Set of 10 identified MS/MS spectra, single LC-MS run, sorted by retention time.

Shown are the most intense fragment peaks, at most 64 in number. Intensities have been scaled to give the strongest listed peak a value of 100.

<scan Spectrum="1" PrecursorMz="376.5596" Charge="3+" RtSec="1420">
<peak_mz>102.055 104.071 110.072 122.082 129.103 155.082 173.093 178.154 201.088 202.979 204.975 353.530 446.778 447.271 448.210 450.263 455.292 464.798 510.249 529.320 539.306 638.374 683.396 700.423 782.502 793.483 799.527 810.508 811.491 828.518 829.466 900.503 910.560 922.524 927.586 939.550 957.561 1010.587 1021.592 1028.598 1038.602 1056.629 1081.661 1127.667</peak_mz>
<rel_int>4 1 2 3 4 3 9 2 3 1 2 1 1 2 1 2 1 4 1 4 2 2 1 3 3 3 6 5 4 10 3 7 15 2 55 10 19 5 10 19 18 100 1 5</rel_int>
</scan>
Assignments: 799.527 (y6), 927.586 (y7 +Q), 1056.629 (y8 +E), 201.088 (b2 +AE), 1010.587 (b8), 782.502 (y6-NH3), 910.560 (y7-NH3), 173.093 (a2), 1127.667 (parent), 102.055 (Imm-E)
First choice: AEQLRRQKV
Reliability: 0.99
Alternative assignments: none found
Intensity explained: 57%

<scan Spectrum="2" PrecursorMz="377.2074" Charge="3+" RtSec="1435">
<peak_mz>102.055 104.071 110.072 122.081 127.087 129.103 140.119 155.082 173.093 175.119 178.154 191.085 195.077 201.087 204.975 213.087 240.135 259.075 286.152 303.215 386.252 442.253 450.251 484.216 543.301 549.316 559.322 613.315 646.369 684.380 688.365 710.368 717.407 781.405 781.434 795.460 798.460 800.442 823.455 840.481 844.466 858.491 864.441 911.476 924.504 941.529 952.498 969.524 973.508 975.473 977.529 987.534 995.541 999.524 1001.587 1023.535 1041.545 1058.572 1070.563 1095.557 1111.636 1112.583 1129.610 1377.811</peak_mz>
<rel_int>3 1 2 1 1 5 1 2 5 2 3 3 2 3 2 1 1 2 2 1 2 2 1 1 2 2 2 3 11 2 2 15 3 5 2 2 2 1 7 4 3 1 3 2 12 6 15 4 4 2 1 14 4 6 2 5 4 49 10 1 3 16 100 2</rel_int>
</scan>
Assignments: 559.322 (y5), 688.365 (y6 +E), 844.466 (y7 +R), 973.508 (y8 +E), 286.152 (b2 +RE), 442.253 (b3 +R), 684.380 (b5 +EL), 840.481 (b6 +R), 969.524 (b7 +E), 823.455 (b6-NH3), 952.498 (b7-NH3), 1023.535 (b8-NH3), 941.529 (a7), 1129.610 (parent), 102.055 (Imm-E)
First choice: RERELREAA
Reliability: 0.90
Alternative assignments: none found
Intensity explained: 41%

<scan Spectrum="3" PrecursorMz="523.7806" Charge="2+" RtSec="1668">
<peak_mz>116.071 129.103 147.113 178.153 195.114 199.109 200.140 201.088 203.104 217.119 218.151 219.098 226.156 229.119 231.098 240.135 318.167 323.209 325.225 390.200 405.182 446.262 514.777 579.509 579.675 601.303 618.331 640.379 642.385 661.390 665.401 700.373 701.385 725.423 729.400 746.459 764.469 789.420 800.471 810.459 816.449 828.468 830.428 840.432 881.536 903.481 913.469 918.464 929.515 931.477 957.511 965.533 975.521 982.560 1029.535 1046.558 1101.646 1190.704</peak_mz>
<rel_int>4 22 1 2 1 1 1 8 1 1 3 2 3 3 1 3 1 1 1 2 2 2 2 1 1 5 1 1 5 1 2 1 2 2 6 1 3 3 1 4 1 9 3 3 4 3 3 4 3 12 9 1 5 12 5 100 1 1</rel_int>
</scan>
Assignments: 219.098 (y2 +EA), 318.167 (y3 +V), 446.262 (y4 +K), 642.385 (y6 +PV), 789.420 (y7 +M[+15.9949]), 918.464 (y8 +E), 405.182 (b3 +KEM[+15.9949]), 601.303 (b5 +PV), 729.400 (b6 +K), 828.468 (b7 +V), 957.511 (b8 +E), 201.088 (y2-H2O), 725.423 (y7-CH4SO), 240.135 (b2-H2O), 665.401 (b6-CH4SO), 764.469 (b7-CH4SO), 810.459 (b7-H2O), 800.471 (a7), 929.515 (a8), 514.777 (parent-H2O++), 1046.558 (parent), 325.225 (PVK internal)
First choice: KEM[+15.9949]PVKVEA
Reliability: 0.99
Alternative assignments: none found
Intensity explained: 61%

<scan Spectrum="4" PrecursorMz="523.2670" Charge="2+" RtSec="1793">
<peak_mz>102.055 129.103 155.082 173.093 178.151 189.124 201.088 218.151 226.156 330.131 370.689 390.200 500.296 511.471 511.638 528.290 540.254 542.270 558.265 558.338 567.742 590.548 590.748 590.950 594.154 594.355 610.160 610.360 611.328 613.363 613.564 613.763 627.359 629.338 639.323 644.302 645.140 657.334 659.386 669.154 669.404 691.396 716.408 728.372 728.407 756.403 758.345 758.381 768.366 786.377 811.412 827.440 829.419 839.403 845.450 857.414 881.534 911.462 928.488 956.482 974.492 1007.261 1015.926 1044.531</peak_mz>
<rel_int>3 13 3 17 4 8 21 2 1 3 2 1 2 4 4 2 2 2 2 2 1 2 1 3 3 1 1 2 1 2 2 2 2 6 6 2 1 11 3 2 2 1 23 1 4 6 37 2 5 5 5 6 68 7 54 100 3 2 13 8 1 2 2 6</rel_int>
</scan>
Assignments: 189.124 (y2 +VA), 558.338 (y5 +RNV), 659.386 (y6 +T), 716.408 (y7 +G), 845.450 (y8 +E), 974.492 (y9 +E), 201.088 (b2 +AE), 330.131 (b3 +E), 644.302 (b6 +GTR), 758.345 (b7 +N), 857.414 (b8 +V), 956.482 (b9 +V), 827.440 (y8-H2O), 839.403 (b8-H2O), 173.093 (a2), 829.419 (a8), 928.488 (a9), 102.055 (Imm-E)
First choice: AEEGTRNVVA
Reliability: 0.99
Alternative assignments: none found
Intensity explained: 73%

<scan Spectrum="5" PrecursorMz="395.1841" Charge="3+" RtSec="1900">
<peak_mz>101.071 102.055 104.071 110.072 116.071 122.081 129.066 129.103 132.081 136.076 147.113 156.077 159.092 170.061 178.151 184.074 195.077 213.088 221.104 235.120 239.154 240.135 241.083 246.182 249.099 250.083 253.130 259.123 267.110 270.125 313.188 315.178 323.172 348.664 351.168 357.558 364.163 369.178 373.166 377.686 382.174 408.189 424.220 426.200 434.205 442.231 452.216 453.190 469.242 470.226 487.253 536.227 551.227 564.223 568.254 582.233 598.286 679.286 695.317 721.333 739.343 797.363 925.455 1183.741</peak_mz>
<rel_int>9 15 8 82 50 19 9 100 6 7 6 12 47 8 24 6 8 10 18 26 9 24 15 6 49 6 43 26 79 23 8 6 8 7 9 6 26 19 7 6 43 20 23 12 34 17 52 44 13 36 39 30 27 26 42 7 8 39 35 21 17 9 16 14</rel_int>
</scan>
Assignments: 116.071 (y1 +P), 253.130 (y2 +H), 382.174 (y3 +E), 568.254 (y4 +W), 348.664 (y5++ +Q), 797.363 (y6 +T), 925.455 (y7 +K), 235.120 (y2-H2O), 364.163 (y3-H2O), 679.286 (y5-NH3), 241.083 (b2-H2O), 369.178 (b3-H2O), 470.226 (b4-H2O), 598.286 (b5-H2O), 102.055 (a1), 453.190 (WEH internal), 487.253 (EKTQ internal), 101.071 (Imm-Q), 110.072 (Imm-H), 159.092 (Imm-W)
First choice: EEKTQWEHP
Reliability: 0.99
Alternative assignments: none found
Intensity explained: 42%

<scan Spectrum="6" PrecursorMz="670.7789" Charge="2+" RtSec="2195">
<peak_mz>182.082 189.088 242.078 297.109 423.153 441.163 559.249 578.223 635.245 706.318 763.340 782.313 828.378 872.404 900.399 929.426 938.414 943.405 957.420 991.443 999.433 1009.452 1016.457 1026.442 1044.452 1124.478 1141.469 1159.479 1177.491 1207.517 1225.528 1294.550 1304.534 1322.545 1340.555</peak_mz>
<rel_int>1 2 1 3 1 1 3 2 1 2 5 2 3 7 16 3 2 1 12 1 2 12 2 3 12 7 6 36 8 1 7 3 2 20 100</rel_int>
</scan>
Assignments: 182.082 (y1 +Y), 297.109 (y2 +D), 441.163 (y4 +GS), 578.223 (y5 +H), 635.245 (y6 +G), 782.313 (y7 +F), 938.414 (y8 +R), 1009.452 (y9 +A), 1124.478 (y10 +D), 1225.528 (y11 +T), 559.249 (b5), 706.318 (b6 +F), 763.340 (b7 +G), 900.399 (b8 +H), 957.420 (b9 +G), 1044.452 (b10 +S), 1159.479 (b11 +D), 423.153 (y4-H2O), 991.443 (y9-H2O), 1207.517 (y11-H2O), 1026.442 (b10-H2O), 1141.469 (b11-H2O), 189.088 (a2), 872.404 (a8), 929.426 (a9), 1016.457 (a10), 1340.555 (parent)
First choice: DTDARFGHGSDY
Reliability: 0.99
Alternative assignments: none found
Intensity explained: 86%

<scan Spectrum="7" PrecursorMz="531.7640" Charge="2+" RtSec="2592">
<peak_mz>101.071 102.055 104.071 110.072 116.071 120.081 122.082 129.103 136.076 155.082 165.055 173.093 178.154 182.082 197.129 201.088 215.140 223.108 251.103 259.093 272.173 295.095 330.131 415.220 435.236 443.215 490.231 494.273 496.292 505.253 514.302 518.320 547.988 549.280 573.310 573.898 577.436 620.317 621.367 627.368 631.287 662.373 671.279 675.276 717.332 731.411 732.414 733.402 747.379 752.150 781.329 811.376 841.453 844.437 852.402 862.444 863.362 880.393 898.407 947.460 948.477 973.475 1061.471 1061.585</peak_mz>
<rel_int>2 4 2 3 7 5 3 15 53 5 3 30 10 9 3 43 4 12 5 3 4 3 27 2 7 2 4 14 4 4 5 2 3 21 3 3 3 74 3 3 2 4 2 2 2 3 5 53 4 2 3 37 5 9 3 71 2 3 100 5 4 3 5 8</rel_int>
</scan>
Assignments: 116.071 (y1 +P), 272.173 (y2 +R), 435.236 (y3 +Y), 549.280 (y4 +N), 620.317 (y5 +A), 733.402 (y6 +I), 862.444 (y7 +E), 201.088 (b2 +AE), 330.131 (b3 +E), 443.215 (b4 +I), 947.460 (b8), 844.437 (y7-H2O), 973.475 (y8-H2O), 173.093 (a2), 415.220 (a4), 259.093 (EE internal), 505.253 (ANYR internal), 102.055 (Imm-E), 136.076 (Imm-Y)
First choice: AEEIANYRP
Reliability: 0.99
Alternative assignments: none found
Intensity explained: 56%

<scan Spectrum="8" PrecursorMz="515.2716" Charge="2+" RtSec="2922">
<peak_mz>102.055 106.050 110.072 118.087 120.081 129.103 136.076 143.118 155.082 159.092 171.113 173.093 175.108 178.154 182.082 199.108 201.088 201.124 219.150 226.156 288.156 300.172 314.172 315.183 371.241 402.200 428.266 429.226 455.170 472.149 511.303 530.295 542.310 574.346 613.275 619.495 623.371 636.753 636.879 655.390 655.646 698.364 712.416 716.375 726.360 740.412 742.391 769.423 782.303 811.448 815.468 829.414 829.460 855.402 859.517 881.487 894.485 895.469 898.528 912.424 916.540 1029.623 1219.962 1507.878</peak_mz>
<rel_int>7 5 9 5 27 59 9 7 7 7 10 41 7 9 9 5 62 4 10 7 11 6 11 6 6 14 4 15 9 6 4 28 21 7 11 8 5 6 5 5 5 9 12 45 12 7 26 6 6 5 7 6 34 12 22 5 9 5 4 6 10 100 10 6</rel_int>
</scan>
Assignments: 288.156 (y3 +PTA), 402.200 (y4 +N), 530.295 (y5 +K), 716.375 (y6 +W), 829.460 (y7 +L), 201.088 (b2 +AE), 314.172 (b3 +L), 742.391 (b6 +WKN), 698.364 (y6-H2O), 811.448 (y7-H2O), 173.093 (a2), 428.266 (LWK internal), 429.226 (WKN internal), 542.310 (LWKN internal), 102.055 (Imm-E), 159.092 (Imm-W)
First choice: AELWKNPTA
Reliability: 0.99
Alternative assignments: none found
Intensity explained: 39%

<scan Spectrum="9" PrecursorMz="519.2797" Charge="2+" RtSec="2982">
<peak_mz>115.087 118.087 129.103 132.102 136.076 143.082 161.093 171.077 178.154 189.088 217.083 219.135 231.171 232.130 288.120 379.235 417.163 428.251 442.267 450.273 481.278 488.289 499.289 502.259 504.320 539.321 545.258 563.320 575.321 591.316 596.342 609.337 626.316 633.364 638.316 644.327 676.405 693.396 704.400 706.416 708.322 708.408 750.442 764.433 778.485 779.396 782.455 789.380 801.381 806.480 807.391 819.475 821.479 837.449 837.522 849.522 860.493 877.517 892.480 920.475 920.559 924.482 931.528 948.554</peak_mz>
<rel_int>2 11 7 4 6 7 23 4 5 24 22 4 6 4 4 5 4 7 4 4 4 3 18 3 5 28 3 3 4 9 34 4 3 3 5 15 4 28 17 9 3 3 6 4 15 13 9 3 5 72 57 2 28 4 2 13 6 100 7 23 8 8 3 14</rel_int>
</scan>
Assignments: 118.087 (y1 +V), 231.171 (y2 +I), 750.442 (y6), 821.479 (y7 +A), 217.083 (b2 +SE), 288.120 (b3 +A), 417.163 (b4 +E), 545.258 (b5 +K), 644.327 (b6 +V), 807.391 (b7 +Y), 920.475 (b8 +I), 626.316 (b6-H2O), 789.380 (b7-H2O), 189.088 (a2), 779.396 (a7), 892.480 (a8), 428.251 (AEKV internal), 504.320 (KVYI internal), 136.076 (Imm-Y)
First choice: SEAEKVYIV
Reliability: 0.99
Alternative assignments: none found
Intensity explained: 32%

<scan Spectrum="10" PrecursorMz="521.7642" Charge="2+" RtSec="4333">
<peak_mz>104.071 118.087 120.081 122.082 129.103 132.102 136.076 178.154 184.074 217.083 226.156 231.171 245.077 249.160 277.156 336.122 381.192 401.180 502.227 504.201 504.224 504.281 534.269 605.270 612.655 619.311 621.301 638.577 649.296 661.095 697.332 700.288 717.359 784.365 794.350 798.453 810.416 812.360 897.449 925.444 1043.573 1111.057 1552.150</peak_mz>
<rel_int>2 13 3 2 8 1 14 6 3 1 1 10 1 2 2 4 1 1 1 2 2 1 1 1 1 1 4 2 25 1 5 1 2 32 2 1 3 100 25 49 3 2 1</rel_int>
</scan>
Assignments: 118.087 (y1 +V), 231.171 (y2 +L), 798.453 (y6), 245.077 (b2 +DE), 401.180 (b3 +R), 502.227 (b4 +T), 649.296 (b5 +F), 812.360 (b6 +Y), 925.444 (b7 +L), 794.350 (b6-H2O), 217.083 (a2), 621.301 (a5), 784.365 (a6), 897.449 (a7), 249.160 (YL-CO internal), 277.156 (YL internal), 534.269 (ERTF internal), 120.081 (Imm-F), 136.076 (Imm-Y)
First choice: DERTFYLV
Reliability: 0.99
Alternative assignments: none found
Intensity explained: 84%

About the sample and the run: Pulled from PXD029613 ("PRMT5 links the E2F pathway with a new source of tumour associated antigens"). Source organism: Homo sapiens. HLA class I complexes immunoprecipitated with W6/32 antibody, eluted with acetic acid, peptides separated on ProSwift RP-1S into two pooled fractions (even/odd), label-free, Orbitrap Fusion Lumos. Enzyme: none (no digestion step). The experiment used Orbitrap Fusion Lumos as its mass spectrometer.